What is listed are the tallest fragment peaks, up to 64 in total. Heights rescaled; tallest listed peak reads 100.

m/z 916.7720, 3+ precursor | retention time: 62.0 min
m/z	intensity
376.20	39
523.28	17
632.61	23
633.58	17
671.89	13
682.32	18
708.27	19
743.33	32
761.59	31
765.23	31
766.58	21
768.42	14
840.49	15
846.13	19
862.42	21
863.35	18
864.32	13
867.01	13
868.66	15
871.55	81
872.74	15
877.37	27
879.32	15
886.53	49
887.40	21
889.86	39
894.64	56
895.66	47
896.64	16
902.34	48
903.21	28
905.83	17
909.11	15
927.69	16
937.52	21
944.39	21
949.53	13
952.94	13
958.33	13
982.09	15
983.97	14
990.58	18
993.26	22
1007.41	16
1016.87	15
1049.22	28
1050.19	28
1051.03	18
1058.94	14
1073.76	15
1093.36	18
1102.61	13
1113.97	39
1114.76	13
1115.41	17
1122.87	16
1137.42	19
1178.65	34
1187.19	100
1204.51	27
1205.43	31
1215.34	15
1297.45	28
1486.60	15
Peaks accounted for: 376.20 -> y1, 523.28 -> y2, 765.23 -> y4, 894.64 -> y5, 1007.41 -> y6, 768.42 -> y11²⁺, 682.32 -> b5, 671.89 -> b11²⁺, 743.33 -> b13²⁺, 871.55 -> b15²⁺, 1113.97 -> b19²⁺, 1187.19 -> b20²⁺, 862.42 -> b15-H2O²⁺, 877.37 -> y13²⁺ or y5-NH3
Candidates:
  C[Nethylmaleimide]RPSLPSESMEAAQELENQM[Oxidation]K[TMT6plex] (near certain)
Mods: N-ethylmaleimide on C1, oxidation on M20 and a TMT 6/10/11-plex tag on K21 | Chemical formula: C110[13C]4H187N30[15N]O41S3 | Calculated monoisotopic mass: 2747.2767 Da | Mass error: +6.3 ppm | Bond coverage: 9 of 20 | Organism: Mus musculus | Neutral mass: 2747.294 Da

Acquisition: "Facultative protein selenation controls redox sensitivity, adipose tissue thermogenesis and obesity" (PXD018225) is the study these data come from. Sample species: Mus musculus. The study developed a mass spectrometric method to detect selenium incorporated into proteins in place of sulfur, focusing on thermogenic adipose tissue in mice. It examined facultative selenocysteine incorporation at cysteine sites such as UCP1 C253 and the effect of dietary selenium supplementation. The digestion used trypsin. Instrument: LTQ Orbitrap Velos (fragmentation by CID). Fragment masses are of low resolution, good to about 0.5 m/z.